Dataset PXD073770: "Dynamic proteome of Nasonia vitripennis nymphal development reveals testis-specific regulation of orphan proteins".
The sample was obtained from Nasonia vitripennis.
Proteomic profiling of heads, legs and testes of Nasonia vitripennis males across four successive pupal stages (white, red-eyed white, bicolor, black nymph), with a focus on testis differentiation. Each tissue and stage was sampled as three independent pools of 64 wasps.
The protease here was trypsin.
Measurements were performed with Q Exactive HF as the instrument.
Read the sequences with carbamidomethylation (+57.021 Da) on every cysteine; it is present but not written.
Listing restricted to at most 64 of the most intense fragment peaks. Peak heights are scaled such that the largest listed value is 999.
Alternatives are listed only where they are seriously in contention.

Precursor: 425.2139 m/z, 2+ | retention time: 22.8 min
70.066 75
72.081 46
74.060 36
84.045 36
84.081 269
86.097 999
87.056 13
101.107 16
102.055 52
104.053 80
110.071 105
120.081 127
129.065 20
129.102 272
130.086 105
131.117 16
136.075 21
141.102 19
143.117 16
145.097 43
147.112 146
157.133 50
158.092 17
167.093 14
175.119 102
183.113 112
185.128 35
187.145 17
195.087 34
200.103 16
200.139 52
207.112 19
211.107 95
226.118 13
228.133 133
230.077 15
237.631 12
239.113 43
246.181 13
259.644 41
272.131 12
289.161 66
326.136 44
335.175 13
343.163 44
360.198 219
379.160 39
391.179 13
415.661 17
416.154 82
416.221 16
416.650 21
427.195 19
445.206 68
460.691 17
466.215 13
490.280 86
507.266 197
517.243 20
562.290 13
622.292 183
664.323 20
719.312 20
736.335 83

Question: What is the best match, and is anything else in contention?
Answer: LNDFANR
Probability correct: 99%
Not ruled out: none

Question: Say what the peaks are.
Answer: 86.097 immonium L/I | 87.056 immonium N | 120.081 immonium F | 158.092 y1-NH3 | 175.119 y1 | 200.139 a2 | 211.107 b2-NH3 | 228.133 b2 | 230.077 int(ND) | 272.131 y2-NH3 | 289.161 y2 | 326.136 b3-NH3 | 343.163 b3 | 360.198 y3 | 507.266 y4 | 622.292 y5 | 719.312 y6-NH3 | 736.335 y6

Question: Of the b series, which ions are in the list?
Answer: b2 and b3.

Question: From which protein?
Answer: Prohibitin (A0A7M7Q587), residues 6 to 12 (not unique: other genes encoding it, 1).

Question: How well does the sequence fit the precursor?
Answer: Referenced to the computed m/z of 425.2143, the error is -1.0 ppm.

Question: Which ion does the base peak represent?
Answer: The identity of the m/z 86.097 peak is immonium L/I: the immonium ion of leucine or isoleucine.